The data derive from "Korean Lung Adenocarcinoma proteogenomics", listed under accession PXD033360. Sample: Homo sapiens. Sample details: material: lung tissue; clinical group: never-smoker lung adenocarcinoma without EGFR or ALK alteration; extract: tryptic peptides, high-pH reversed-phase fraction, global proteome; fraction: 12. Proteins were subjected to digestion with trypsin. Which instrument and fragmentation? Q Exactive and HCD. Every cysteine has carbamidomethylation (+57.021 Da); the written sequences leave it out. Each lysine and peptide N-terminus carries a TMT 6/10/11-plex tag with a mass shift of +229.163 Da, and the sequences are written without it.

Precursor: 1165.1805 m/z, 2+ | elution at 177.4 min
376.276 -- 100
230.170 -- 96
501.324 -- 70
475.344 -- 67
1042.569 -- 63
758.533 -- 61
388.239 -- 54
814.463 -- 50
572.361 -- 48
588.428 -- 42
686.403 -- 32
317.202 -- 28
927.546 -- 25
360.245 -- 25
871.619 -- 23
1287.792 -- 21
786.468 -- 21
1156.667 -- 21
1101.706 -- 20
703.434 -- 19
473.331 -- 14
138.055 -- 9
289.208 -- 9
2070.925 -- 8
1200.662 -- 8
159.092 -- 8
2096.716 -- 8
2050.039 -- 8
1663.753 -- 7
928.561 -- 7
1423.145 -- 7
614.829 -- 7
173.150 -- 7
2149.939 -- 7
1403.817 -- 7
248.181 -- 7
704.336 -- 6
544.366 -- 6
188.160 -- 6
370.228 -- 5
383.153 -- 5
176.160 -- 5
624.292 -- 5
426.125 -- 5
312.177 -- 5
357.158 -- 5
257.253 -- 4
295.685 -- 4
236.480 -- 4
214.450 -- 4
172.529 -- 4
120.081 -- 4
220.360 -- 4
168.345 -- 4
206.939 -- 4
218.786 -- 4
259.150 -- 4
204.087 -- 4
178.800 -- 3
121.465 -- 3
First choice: SALANQIDWTEIGLIVK - near certain, 99%
PTMs: only the fixed ones; Molecular formula: C101[13C]8H179N23[15N]2O30; Error: +0.2 ppm; Share of listed intensity explained: 81%; Bond coverage: 14 of 16; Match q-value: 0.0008; Stretches of unproven order: T10-E11, G13-L14
Interpreted peaks: 376.276 is y1 | 475.344 is y2 | 588.428 is y3 | 758.533 is y5 | 871.619 is y6 | 1101.706 is y8 | 1287.792 is y9 | 317.202 is b1 | 388.239 is b2 | 501.324 is b3 | 572.361 is b4 | 686.403 is b5 | 814.463 is b6 | 927.546 is b7 | 1042.569 is b8 | 370.228 is b2-H2O | 289.208 is a1 | 360.245 is a2 | 473.331 is a3 | 544.366 is a4 | 786.468 is a6 | 1156.667 is parent-NH3²⁺ | 159.092 is immonium W | 230.170 is tag ion